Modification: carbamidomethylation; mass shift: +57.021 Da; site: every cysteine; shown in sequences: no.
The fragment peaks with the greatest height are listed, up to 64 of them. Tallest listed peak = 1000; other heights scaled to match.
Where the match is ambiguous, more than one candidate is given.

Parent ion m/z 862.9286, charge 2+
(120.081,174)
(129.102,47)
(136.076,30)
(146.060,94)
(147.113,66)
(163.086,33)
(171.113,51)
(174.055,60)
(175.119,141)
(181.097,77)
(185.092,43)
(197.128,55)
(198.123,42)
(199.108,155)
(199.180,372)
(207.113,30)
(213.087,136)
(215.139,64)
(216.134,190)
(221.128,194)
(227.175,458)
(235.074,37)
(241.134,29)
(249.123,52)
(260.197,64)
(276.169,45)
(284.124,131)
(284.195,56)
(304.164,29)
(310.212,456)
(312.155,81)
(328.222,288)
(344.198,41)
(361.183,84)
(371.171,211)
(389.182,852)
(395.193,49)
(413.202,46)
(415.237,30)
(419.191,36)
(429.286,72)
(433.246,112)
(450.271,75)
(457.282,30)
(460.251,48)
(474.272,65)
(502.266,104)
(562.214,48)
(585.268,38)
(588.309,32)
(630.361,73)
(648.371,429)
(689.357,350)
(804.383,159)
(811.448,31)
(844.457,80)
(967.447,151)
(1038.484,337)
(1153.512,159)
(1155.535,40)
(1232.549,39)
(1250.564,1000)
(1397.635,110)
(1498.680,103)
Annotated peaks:
- 175.119: y1+
- 304.164: y2+
- 361.183: y3+
- 460.251: y4+
- 588.309: y5+
- 689.357: y6+
- 804.383: y7+
- 967.447: y8+
- 1038.484: y9+
- 1153.512: y10+
- 1250.564: y11+
- 1397.635: y12+
- 1498.680: y13+
- 227.175: b2+
- 328.222: b3+
- 1232.549: y11-H2O+
- 310.212: b3-H2O+
- 457.282: b4-H2O+
- 199.180: a2+
- 185.092: int(PD-CO)
- 197.128: int(LT-H2O)
- 213.087: int(PD)
- 215.139: int(LT)
- 221.128: int(TF-CO)
- 249.123: int(TF)
- 284.124: int(PDA)
- 562.214: int(PDAYD)
- 120.081: immonium F
- 136.076: immonium Y
Rank 1: ILTFPDAYDTQVGER - very high, 99%
Mods: none
Molecular formula: C77H117N19O26
Mass error: +0.5 ppm
Intensity explained: 60%
Cleavages seen: 13 of 14
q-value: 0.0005
Precursor neutral mass: 1723.843 Da

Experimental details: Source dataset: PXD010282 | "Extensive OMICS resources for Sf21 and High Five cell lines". Species listed for the study: Spodoptera frugiperda and Trichoplusia ni. Sample details: strain: Sf21; material: cells; extract: tryptic peptides, high pH reversed-phase prefractionated; method: MaxQuant Andromeda peak list, HCD FTMS. Enzyme: trypsin. Processing: isotope clusters collapsed and converted to charge 1; other peaks left as measured.